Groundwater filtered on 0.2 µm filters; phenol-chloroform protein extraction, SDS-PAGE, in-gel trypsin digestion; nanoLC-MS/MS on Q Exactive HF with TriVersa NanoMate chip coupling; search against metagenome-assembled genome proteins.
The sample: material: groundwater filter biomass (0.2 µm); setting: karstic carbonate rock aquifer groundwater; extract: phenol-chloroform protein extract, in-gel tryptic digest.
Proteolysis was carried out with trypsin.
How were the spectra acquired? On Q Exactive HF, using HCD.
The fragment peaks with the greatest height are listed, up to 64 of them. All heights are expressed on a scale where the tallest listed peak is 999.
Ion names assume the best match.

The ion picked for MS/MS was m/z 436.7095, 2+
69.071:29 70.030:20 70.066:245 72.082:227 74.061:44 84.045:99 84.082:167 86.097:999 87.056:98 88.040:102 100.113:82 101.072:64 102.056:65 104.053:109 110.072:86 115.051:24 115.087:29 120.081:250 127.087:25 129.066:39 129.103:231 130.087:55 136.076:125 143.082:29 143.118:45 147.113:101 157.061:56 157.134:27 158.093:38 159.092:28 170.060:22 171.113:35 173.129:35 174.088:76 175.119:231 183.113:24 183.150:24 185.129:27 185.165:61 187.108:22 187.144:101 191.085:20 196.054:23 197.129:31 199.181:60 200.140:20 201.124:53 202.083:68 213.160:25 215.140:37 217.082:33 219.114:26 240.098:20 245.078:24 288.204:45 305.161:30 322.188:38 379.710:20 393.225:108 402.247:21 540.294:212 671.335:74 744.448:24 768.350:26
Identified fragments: 175.119 = y1, 322.188 = y2, 393.225 = y3, 540.294 = y4, 671.335 = y5, 202.083 = b2, 158.093 = y1-NH3, 305.161 = y2-NH3, 87.056 = a1, 174.088 = a2, 104.053 = imm M, 120.081 = imm F
Putative peptide: NSMFAFR (secure, 99%)
PTMs: none; Calculated mass: 871.4011 Da; Precursor error: +3.9 ppm; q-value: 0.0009; Measured neutral mass: 871.404 Da